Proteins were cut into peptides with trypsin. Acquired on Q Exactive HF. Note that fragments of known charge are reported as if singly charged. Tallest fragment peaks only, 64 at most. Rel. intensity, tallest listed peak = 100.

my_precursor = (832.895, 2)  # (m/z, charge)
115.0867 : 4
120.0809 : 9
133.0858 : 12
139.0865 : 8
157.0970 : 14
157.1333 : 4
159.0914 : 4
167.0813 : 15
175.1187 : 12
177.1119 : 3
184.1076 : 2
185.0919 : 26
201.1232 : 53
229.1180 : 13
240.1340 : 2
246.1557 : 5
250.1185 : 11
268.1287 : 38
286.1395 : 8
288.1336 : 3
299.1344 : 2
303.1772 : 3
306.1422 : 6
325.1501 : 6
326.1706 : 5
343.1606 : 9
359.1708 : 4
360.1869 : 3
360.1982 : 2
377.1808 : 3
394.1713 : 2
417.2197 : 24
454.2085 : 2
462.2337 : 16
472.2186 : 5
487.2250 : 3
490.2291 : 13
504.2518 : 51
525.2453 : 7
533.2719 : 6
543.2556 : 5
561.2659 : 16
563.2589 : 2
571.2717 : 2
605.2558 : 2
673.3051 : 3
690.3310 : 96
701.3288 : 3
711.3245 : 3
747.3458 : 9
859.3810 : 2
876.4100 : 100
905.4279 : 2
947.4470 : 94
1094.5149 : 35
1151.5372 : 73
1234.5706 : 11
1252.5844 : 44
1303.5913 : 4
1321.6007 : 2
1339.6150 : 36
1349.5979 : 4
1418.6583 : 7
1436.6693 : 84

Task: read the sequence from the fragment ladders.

Neutral mass 1663.775 Da (precursor m/z 832.895, 2+).

y ladder as read from the C-terminus, with water plus a proton (19.018) as the base:
y1 175.1187: +156.1009 = R
y2 246.1557: +71.0370 = A
y3 360.1982: +114.0425 = N
y4 417.2197: +57.0215 = G
y5 504.2518: +87.0321 = S
y6 690.3310: +186.0792 = W
y7 876.4100: +186.0790 = W
y8 947.4470: +71.0370 = A
y9 1094.5149: +147.0679 = F
y10 1151.5372: +57.0223 = G
y11 1252.5844: +101.0472 = T
y12 1339.6150: +87.0306 = S
y13 1436.6693: +97.0543 = P
Mass difference, last y ion to MH+: 228.11 = perhaps D + L/I, or E + V (order unknown)

b series, read from the N-terminus, starting from a proton (1.007):
b2 229.1180: +228.1107 = perhaps D + L/I, or E + V, or M + P (order unknown)
b3 326.1706: +97.0526 = P
b 571.2717: +245.1011 = perhaps M + N (order unknown)

Putting the steps together: <gap 228.1107>PSTGFAWWSGNAR. This is not a full sequence.

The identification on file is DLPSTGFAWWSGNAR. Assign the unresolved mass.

228.1107: DL, 228.111 by calculation
Total: 1663.774 Da calculated, 1663.775 Da from the precursor.

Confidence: near certain
Marked peaks:
m/z 175.12: y1
m/z 246.16: y2
m/z 360.20: y3
m/z 417.22: y4
m/z 504.25: y5
m/z 690.33: y6
m/z 876.41: y7
m/z 947.45: y8
m/z 1094.51: y9
m/z 1151.54: y10
m/z 1252.58: y11
m/z 1339.62: y12
m/z 1436.67: y13
m/z 229.12: b2
m/z 326.17: b3
m/z 571.27: b6
m/z 487.23: y5-NH3
m/z 673.31: y6-NH3
m/z 859.38: y7-NH3
m/z 1234.57: y11-H2O
m/z 1321.60: y12-H2O
m/z 1418.66: y13-H2O
m/z 201.12: a2
m/z 157.10: int. PS-CO
m/z 167.08: int. PS-H2O
m/z 185.09: int. PS
m/z 268.13: int. PST-H2O
m/z 286.14: int. PST
m/z 288.13: int. TGF-H2O
m/z 306.14: int. TGF
m/z 343.16: int. PSTG
m/z 377.18: int. TGFA
m/z 490.23: int. PSTGF
m/z 561.27: int. PSTGFA
m/z 120.08: imm(F)
m/z 159.09: imm(W)